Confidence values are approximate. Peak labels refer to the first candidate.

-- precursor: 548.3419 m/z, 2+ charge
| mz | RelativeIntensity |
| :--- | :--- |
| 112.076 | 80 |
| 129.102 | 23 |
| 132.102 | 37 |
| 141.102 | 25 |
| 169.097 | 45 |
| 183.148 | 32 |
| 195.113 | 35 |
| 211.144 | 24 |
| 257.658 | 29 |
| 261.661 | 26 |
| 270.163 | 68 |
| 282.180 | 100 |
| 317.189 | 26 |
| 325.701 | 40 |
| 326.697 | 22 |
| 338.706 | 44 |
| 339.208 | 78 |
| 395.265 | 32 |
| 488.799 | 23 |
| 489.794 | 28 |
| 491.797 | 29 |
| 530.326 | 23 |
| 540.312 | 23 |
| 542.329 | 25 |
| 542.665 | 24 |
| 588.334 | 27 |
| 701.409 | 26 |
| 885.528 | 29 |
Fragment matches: y1 (132.102), y6 (588.334), y7 (701.409), y9 (885.528), y10²⁺ (491.797), b2 (211.144), b3 (282.180), b4 (395.265), a2 (183.148)
Best match: LPALLKEAGAL - high, 99%
Elemental formula: C51H90N12O14 | Theoretical neutral mass: 1094.6699 Da | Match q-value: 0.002 | Peptide ends: one end was not made by the enzyme

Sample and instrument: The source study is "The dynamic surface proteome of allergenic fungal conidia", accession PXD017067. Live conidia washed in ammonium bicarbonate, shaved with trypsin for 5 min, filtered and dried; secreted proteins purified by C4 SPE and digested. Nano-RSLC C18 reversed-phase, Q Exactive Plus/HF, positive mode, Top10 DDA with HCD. Digestion was done with trypsin.